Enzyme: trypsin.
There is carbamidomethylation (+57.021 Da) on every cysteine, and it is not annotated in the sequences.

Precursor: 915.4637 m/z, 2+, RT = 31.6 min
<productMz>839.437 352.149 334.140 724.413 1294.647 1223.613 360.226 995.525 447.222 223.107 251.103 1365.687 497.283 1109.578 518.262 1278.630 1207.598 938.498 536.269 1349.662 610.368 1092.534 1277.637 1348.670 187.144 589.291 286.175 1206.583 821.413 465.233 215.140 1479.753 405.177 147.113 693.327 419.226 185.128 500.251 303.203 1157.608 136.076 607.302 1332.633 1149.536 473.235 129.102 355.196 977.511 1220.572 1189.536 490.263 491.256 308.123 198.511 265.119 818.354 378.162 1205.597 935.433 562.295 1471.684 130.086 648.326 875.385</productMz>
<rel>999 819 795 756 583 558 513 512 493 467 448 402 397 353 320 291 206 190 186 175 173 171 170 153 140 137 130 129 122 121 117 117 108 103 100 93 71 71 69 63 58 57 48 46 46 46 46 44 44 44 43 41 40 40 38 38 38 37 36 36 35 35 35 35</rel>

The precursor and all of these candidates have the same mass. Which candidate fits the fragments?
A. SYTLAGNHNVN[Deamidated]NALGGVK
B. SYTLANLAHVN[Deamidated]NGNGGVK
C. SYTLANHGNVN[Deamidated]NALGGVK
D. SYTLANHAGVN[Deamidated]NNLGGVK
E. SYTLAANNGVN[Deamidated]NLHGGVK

Answer: E

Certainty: 95%
Assignments: y1 147.113 | y3 303.203 | y4 360.226 | y5 497.283 | y6 610.368 | y7 724.413 | y8 839.437 | y9 938.498 | y10 995.525 | y11 1109.578 | y12 1223.613 | y13 1294.647 | y14 1365.687 | b2 251.103 | b3 352.149 | b4 465.233 | b5 536.269 | b6 607.302 | b12 1220.572 | y1-H2O 129.102 | y1-NH3 130.086 | y3-NH3 286.175 | y11-NH3 1092.534 | y12-NH3 1206.583 | y13-NH3 1277.637 | y14-NH3 1348.670 | b3-H2O 334.140 | b4-H2O 447.222 | b5-H2O 518.262 | b6-H2O 589.291 | b8-NH3 818.354 | b9-NH3 875.385 | a2 223.107 | int LA 185.128 | int TL-CO 187.144 | int TL 215.140 | int YT 265.119 | immonium Y 136.076 | y14-NH3 iso1 1349.662